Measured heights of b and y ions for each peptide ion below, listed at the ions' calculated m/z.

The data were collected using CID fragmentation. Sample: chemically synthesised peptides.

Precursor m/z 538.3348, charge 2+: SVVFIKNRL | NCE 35
187.108;9 "b2"
286.176;11 "b3"
288.203;1 "y2"
322.216;3 "y5²⁺"
395.750;27 "y6²⁺"
402.246;18 "y3"
433.245;11 "b4"
445.285;100 "y7²⁺"
472.787;22 "b8²⁺"
494.819;6 "y8²⁺"
530.341;27 "y4"
546.329;2 "b5"
643.425;30 "y5"
674.424;2 "b6"
790.493;31 "y6"
889.562;12 "y7"
944.568;6 "b8"

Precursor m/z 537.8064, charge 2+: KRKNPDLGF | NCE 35
166.086;5 "y1"
223.108;6 "y2"
285.203;3 "b2"
336.192;8 "y3"
370.214;25 "b6²⁺"
395.708;2 "y7²⁺"
413.298;12 "b3"
426.756;100 "b7²⁺"
451.219;7 "y4"
455.267;54 "b8²⁺"
473.759;10 "y8²⁺"
527.341;14 "b4"
548.271;10 "y5"
624.394;2 "b5"
662.314;2 "y6"
739.421;42 "b6"
790.409;5 "y7"
852.505;5 "b7"
909.526;3 "b8"
946.510;1 "y8"

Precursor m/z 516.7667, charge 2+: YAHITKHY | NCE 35
182.081;5 "y1"
235.108;2 "b2"
319.140;39 "y2"
372.167;28 "b3"
399.716;100 "y6²⁺"
426.230;44 "b7²⁺"
435.235;72 "y7²⁺"
447.235;5 "y3"
485.251;19 "b4"
548.283;18 "y4"
586.298;10 "b5"
661.367;22 "y5"
714.393;21 "b6"
798.426;7 "y6"
851.452;1 "b7"
869.463;4 "y7"

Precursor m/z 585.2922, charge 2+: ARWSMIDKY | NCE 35
182.081;4 "y1"
228.146;4 "b2"
310.176;19 "y2"
414.225;2 "b3"
425.203;12 "y3"
471.723;1 "y7²⁺"
494.755;7 "b8²⁺"
501.257;5 "b4"
538.287;4 "y4"
632.297;25 "b5"
669.328;2 "y5"
745.381;86 "b6"
756.360;1 "y6"
860.408;100 "b7"
942.439;4 "y7"
988.503;18 "b8"

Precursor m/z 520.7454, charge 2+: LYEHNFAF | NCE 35
166.086;41 "y1"
237.123;6 "y2"
277.155;19 "b2"
318.150;1 "y5²⁺"
329.153;2 "b5²⁺"
382.672;9 "y6²⁺"
402.687;5 "b6²⁺"
406.197;6 "b3"
438.206;83 "b7²⁺"
464.203;4 "y7²⁺"
498.235;17 "y4"
543.256;2 "b4"
635.294;2 "y5"
657.299;3 "b5"
764.336;45 "y6"
804.367;9 "b6"
875.405;100 "b7"
927.400;2 "y7"

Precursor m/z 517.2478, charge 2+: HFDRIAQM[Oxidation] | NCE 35
166.053;48 "y1"
285.135;45 "b2"
294.112;10 "y2"
365.149;7 "y3"
370.696;3 "b6²⁺"
400.162;7 "b3"
434.725;100 "b7²⁺"
556.263;7 "b4"
634.334;14 "y5"
669.347;14 "b5"
740.384;34 "b6"
749.361;62 "y6"
868.442;69 "b7"
896.429;52 "y7"

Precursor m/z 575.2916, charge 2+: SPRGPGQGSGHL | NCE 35
269.161;10 "y2"
326.182;5 "y3"
341.193;4 "b3"
398.215;3 "b4"
405.199;1 "y9²⁺"
413.214;3 "y4"
441.215;1 "b10²⁺"
470.236;9 "y5"
483.249;11 "y10²⁺"
495.267;6 "b5"
509.744;100 "b11²⁺"
531.776;6 "y11²⁺"
552.289;16 "b6"
655.316;3 "y7"
680.347;14 "b7"
737.369;5 "b8"
752.369;5 "y8"
809.390;9 "y9"
824.401;8 "b9"
881.422;21 "b10"
965.491;2 "y10"

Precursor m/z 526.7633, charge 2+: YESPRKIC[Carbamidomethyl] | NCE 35
179.048;13 "y1"
292.133;5 "y2"
293.113;18 "b2"
337.194;4 "y5²⁺"
380.145;5 "b3"
381.201;100 "b6²⁺"
420.228;3 "y3"
437.743;16 "b7²⁺"
445.232;12 "y7²⁺"
576.329;1 "y4"
633.299;1 "b5"
673.381;20 "y5"
760.413;43 "y6"
761.394;20 "b6"
874.478;19 "b7"
889.456;3 "y7"